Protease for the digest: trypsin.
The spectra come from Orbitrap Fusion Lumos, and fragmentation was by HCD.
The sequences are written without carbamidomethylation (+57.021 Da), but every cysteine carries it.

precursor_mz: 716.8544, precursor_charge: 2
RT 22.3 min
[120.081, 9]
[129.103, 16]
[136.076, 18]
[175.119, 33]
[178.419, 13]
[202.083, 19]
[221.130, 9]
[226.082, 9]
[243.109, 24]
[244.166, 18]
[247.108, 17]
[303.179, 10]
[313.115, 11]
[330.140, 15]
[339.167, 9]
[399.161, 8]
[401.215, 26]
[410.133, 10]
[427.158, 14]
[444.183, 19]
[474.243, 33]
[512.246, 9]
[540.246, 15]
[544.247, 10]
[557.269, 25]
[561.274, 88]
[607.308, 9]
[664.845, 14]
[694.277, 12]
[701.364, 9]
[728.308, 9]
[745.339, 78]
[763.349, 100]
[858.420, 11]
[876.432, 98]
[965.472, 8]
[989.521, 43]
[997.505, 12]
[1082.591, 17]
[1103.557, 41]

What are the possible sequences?
1) SNQNLLW(ox)SGNQR	90%

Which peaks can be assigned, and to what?
763.349 y6, 876.432 y7, 561.274 y5, 745.339 y6-H2O, 989.521 y8, 1103.557 y9, 175.119 y1, 474.243 y4, 557.269 b5, 243.109 int(NQ), 444.183 b4, 202.083 b2, 330.140 b3, 540.246 b5-NH3, 427.158 b4-NH3, 858.420 y7-H2O, 313.115 b3-NH3, 303.179 y2, 544.247 y5-NH3, 607.308 y10-H2O++

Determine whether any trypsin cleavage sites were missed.
The peptide contains none.

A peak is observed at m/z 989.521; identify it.
Ion: y8. m/z: 989.521. Corresponds to the last 8 residues (LLWSGNQR), charge 1+.